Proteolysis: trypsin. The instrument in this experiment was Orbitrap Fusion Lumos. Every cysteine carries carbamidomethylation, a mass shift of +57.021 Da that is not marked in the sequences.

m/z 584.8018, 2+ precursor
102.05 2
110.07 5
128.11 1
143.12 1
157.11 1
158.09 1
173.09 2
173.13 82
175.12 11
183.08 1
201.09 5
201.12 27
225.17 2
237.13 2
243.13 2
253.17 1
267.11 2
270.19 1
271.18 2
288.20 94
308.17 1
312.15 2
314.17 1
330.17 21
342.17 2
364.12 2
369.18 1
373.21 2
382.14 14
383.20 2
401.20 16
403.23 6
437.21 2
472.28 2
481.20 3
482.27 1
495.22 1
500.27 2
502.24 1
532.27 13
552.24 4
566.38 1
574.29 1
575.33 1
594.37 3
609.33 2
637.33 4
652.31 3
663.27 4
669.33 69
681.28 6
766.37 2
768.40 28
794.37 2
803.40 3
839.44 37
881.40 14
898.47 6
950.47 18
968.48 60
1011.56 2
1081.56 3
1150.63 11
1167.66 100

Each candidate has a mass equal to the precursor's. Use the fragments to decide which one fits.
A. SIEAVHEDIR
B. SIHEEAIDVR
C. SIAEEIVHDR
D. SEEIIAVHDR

A, peptide SIEAVHEDIR.

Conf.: 0.99
Identified fragments:
| m/z | ion |
|---|---|
| 102.05 | immonium E |
| 110.07 | immonium H |
| 157.11 | y1-H2O+ |
| 158.09 | y1-NH3+ |
| 173.13 | a2+ |
| 175.12 | y1+ |
| 201.12 | b2+ |
| 237.13 | VH internal |
| 243.13 | IE internal |
| 267.11 | HE internal |
| 270.19 | y2-H2O+ |
| 271.18 | y2-NH3+ |
| 288.20 | y2+ |
| 308.17 | AVH internal |
| 312.15 | b3-H2O+ |
| 314.17 | IEA internal |
| 330.17 | b3+ |
| 364.12 | HED-H2O internal |
| 373.21 | a4+ |
| 382.14 | HED internal |
| 383.20 | b4-H2O+ |
| 401.20 | b4+ |
| 403.23 | y3+ |
| 437.21 | EAVH internal |
| 472.28 | a5+ |
| 481.20 | VHED internal |
| 495.22 | HEDI internal |
| 500.27 | b5+ |
| 532.27 | y4+ |
| 637.33 | b6+ |
| 652.31 | y5-NH3+ |
| 669.33 | y5+ |
| 766.37 | b7+ |
| 768.40 | y6+ |
| 839.44 | y7+ |
| 881.40 | b8+ |
| 950.47 | y8-H2O+ |
| 968.48 | y8+ |
| 1081.56 | y9+ |